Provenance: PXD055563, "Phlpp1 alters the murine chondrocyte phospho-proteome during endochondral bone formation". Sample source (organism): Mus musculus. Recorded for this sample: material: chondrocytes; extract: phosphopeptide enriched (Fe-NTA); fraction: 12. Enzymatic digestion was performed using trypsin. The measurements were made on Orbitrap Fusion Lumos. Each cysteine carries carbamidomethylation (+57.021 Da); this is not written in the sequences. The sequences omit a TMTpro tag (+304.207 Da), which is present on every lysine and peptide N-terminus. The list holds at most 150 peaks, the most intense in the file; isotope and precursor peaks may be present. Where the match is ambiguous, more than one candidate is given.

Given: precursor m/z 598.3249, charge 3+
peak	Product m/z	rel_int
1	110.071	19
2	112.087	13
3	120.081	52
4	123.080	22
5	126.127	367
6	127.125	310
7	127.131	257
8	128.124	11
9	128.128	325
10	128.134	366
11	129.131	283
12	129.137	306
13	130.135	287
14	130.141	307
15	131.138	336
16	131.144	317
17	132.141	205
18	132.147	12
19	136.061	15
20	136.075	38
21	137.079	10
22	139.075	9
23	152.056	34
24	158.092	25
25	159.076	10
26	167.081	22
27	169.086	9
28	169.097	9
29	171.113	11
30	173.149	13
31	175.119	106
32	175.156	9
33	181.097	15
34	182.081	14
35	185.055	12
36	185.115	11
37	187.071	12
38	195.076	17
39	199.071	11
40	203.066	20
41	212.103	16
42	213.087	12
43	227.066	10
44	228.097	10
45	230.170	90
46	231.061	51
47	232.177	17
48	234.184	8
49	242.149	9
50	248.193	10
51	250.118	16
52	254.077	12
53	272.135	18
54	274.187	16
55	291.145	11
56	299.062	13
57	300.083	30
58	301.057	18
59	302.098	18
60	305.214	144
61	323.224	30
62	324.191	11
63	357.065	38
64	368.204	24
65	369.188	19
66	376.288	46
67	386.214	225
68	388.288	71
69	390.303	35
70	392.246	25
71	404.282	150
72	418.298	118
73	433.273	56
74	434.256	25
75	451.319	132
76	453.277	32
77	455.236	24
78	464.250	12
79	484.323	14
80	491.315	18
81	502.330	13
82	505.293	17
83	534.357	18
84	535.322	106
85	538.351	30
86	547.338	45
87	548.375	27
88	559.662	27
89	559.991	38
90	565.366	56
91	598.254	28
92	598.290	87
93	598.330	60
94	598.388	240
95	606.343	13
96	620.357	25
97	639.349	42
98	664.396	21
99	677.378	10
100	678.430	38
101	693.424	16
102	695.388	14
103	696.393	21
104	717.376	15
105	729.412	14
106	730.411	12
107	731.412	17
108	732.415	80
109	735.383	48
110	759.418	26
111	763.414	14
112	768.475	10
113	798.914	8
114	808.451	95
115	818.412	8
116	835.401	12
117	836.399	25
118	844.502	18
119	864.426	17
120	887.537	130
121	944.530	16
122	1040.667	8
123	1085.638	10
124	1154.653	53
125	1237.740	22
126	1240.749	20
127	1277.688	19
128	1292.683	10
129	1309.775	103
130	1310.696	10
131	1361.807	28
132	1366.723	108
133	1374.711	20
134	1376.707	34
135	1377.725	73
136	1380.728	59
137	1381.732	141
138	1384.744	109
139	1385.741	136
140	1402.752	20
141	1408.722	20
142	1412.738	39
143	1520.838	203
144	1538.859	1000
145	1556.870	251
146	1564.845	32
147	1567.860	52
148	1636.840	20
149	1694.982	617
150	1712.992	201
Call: LFQDKS(ph)PNR (0.99)
PTMs: phosphorylation on S6
Elemental formula: C64[13C]14H128N17[15N]4O24P
Calculated mass: 1791.9530 Da
Precursor mass error: -0.1 ppm
Bonds covered: 7 of 8
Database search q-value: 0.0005
Protein match: Probable ATP-dependent RNA helicase DHX40 (Dhx40, Q6PE54)
Location: 192-200
Organism: Mus musculus
Observed mass: 1791.953 Da
Residues whose order the peaks leave open: P7-N8
Identified fragments: imm R-NH3 112.087 | imm F 120.081 | reporter ion 126.127 | reporter ion 127.125 | reporter ion 127.131 | reporter ion 128.124 | reporter ion 128.128 | reporter ion 128.134 | reporter ion 129.131 | reporter ion 129.137 | reporter ion 130.135 | reporter ion 130.141 | reporter ion 131.138 | reporter ion 131.144 | reporter ion 132.141 | reporter ion 132.147 | y1-NH3 158.092 | y1 175.119 | y2-NH3 272.135 | tag ion 305.214 | y3-H2O 368.204 | y3-NH3 369.188 | y3 386.214 | a1 390.303 | b1 418.298 | y4-H3PO4 455.236 | b2 565.366 | y8-H3PO4++ 639.349 | b3 693.424 | b4 808.451 | y5-H3PO4 887.537 | b5 1240.749 | y8-H3PO4 1277.688 | b6-H3PO4 1309.775